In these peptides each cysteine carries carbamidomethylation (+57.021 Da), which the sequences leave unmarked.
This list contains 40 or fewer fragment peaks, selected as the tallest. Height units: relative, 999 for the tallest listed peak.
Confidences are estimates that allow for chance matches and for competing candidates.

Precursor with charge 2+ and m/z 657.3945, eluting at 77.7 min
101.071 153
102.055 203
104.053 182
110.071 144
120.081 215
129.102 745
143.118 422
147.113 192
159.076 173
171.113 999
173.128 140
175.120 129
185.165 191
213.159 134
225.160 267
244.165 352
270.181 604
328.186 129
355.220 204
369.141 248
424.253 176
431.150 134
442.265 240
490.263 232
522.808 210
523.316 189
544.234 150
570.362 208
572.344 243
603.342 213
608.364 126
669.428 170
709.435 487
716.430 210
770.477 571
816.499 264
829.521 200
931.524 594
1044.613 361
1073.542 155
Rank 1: VAVLDFVKPTPK - 0.99
Formula: C63H104N14O16; Monoisotopic mass: 1312.7755 Da; Share of listed intensity explained: 61%; Backbone bonds with an ion: 9 of 11; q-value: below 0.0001; Residues whose order the peaks leave open: V1-A2, P9-T10
Explained peaks:
immonium F 120.081
y1-H2O 129.102
a2 143.118
y1 147.113
b2 171.113
internal VL-CO 185.165
internal VL 213.159
y2 244.165
b3 270.181
y3-NH3 328.186
y4-H2O 424.253
y4 442.265
internal DFVK 490.263
y9(2+) 522.808
y5 570.362
y10(2+) 572.344
y6 669.428
y7 816.499
y8 931.524
y9 1044.613

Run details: Origin (species): Nematostella vectensis. Protease: trypsin. Instrument used: Q Exactive. Fragmentation used: HCD.